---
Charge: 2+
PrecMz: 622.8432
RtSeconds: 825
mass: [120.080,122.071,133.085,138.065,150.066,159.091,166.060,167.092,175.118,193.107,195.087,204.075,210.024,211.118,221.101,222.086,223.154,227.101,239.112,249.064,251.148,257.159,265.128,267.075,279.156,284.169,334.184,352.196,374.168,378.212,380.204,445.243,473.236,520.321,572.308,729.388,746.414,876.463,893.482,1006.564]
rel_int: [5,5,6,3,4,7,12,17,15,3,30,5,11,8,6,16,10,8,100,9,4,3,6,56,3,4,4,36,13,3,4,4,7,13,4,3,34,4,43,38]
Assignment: THIFPEFVVR
Estimated confidence: confident, 99%
Elemental formula: C60H89N15O14 | Monoisotopic mass: 1243.6713 Da | Matched intensity: 63% | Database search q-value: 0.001 | Precursor neutral mass: 1243.672 Da | Cleavage: one end was not made by the enzyme | Stretches of unproven order: T1-H2, P5-E6, F7-V9
Explained peaks: F immonium 120.080; y1+ 175.118; a2+ 211.118; b2-H2O+ 221.101; int. HI-CO 223.154; int. PE 227.101; b2+ 239.112; int. HI 251.148; y2-NH3+ 257.159; b3-H2O+ 334.184; b3+ 352.196; int. FPE 374.168; int. PEFV 473.236; y4+ 520.321; int. PEFVV 572.308; y6-NH3+ 729.388; y6+ 746.414; y7-NH3+ 876.463; y7+ 893.482; y8+ 1006.564

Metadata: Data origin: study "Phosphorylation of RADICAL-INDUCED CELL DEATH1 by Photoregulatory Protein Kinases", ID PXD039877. Taxon: Arabidopsis thaliana. The study asks which kinases phosphorylate the plant transcriptional co-regulator RCD1 and where. Recombinant GST-RCD1 was phosphorylated in vitro by each of four photoregulatory protein kinases (PPK1-4) or left without kinase, and phosphopeptides were mapped by LC-MS/MS; an in vivo immunoprecipitate of RCD1 from Arabidopsis was also analysed. Recorded for this sample: material: recombinant GST-RCD1 protein; treatment: in vitro kinase assay with GST-PPK2; extract: TiO2 phosphopeptide enrichment. Proteins were subjected to digestion with trypsin. MS/MS on Q Exactive HF, fragmentation by HCD.